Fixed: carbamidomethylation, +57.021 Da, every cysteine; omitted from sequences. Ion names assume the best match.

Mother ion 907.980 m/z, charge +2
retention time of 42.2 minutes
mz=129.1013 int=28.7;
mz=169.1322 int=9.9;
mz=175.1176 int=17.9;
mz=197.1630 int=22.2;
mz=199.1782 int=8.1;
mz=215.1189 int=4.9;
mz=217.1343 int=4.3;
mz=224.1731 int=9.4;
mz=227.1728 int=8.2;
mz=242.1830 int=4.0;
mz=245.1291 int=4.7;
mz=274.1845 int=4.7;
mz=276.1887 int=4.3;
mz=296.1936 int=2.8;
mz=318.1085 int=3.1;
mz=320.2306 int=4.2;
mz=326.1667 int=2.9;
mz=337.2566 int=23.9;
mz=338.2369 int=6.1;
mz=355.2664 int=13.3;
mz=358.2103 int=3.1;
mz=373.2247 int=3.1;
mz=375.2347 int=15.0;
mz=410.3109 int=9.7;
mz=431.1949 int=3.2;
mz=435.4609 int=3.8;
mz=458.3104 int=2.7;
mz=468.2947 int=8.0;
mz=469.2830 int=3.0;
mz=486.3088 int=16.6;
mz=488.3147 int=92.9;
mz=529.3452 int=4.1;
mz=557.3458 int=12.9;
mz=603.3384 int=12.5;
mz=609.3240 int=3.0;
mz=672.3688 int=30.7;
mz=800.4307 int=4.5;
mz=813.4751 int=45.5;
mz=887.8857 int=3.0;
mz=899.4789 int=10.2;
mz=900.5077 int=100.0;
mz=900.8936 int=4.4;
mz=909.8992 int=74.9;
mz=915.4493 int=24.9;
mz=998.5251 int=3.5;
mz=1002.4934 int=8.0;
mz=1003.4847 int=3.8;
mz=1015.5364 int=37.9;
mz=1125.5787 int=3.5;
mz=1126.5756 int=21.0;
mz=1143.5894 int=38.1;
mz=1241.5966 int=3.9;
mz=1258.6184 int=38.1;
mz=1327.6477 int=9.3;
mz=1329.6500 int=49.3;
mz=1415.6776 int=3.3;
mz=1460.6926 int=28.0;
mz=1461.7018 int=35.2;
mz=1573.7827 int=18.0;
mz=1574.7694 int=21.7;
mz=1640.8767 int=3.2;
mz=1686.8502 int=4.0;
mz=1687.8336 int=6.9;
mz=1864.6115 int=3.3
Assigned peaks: 175.1176 -> y1 | 274.1845 -> y2 | 375.2347 -> y3 | 488.3147 -> y4 | 603.3384 -> y5 | 813.4751 -> y7 | 900.5077 -> y8 | 1015.5364 -> y9 | 1143.5894 -> y10 | 1258.6184 -> y11 | 1329.6500 -> y12 | 1460.6926 -> y13 | 1573.7827 -> y14 | 1686.8502 -> y15 | 242.1830 -> b2 | 355.2664 -> b3 | 486.3088 -> b4 | 557.3458 -> b5 | 672.3688 -> b6 | 800.4307 -> b7 | 915.4493 -> b8 | 1002.4934 -> b9 | 1327.6477 -> b12 | 358.2103 -> y3-NH3 | 998.5251 -> y9-NH3 | 1125.5787 -> y10-H2O | 1126.5756 -> y10-NH3 | 1241.5966 -> y11-NH3 | 224.1731 -> b2-H2O | 337.2566 -> b3-H2O | 338.2369 -> b3-NH3 | 468.2947 -> b4-H2O | 469.2830 -> b4-NH3 | 458.3104 -> a4 | 529.3452 -> a5 | 899.4789 -> precursor-NH3(2+) | 199.1782 -> int(LL-CO) | 217.1343 -> int(LM-CO) | 227.1728 -> int(LL) | 245.1291 -> int(LM) | 318.1085 -> int(MAD) | 326.1667 -> int(PLD) | 431.1949 -> int(LMAD) | 1461.7018 -> y13 13C
Interpretation: KLLMADQDSPLDLTVR
How sure: 0.99
Modified residues: none
Calculated monoisotopic mass: 1813.9608 Da
Explained intensity: 78%
Cleavages seen: 14 of 15
Protein match: Ligand-dependent corepressor (LCOR, Q96JN0)
Residues: 55-70
Precursor neutral mass: 1813.945 Da
Residues whose order the peaks leave open: P10-L11

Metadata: The biological material was derived from Homo sapiens. Fragmentation used: HCD.